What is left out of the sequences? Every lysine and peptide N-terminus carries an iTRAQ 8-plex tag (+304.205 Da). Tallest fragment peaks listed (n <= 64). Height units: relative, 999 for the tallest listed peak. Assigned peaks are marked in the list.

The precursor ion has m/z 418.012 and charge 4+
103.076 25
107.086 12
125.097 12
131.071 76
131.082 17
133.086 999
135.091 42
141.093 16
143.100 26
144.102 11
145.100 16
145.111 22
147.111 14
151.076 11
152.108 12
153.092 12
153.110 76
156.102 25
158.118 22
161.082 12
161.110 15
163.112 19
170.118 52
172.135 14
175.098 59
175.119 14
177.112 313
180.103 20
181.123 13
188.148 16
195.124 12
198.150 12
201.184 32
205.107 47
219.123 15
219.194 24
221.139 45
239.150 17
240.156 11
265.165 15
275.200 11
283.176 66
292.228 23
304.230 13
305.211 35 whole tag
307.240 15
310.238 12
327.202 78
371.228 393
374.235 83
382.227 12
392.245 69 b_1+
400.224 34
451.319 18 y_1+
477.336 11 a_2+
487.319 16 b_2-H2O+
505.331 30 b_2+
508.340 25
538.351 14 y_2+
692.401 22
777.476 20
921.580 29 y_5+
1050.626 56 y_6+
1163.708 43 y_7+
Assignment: SILENLRSK with an M+1 precursor (85%); else anything else (15%)
Molecular formula: C59[13C]14H130N20[15N]2O21; Theoretical neutral mass: 1667.0191 Da; Observed mass: 1668.019 Da (M+1 peak); Residues the ladder does not order: N5-R7

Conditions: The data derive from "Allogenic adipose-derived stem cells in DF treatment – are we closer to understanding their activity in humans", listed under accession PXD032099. Species: Homo sapiens. Sample conditions: material: wound scraping; clinical group: neuropathic diabetic foot ulcer. The enzyme used for digestion was trypsin. Data acquired on Q Exactive. Fragments with a clear isotope pattern were recalculated as singly charged ions.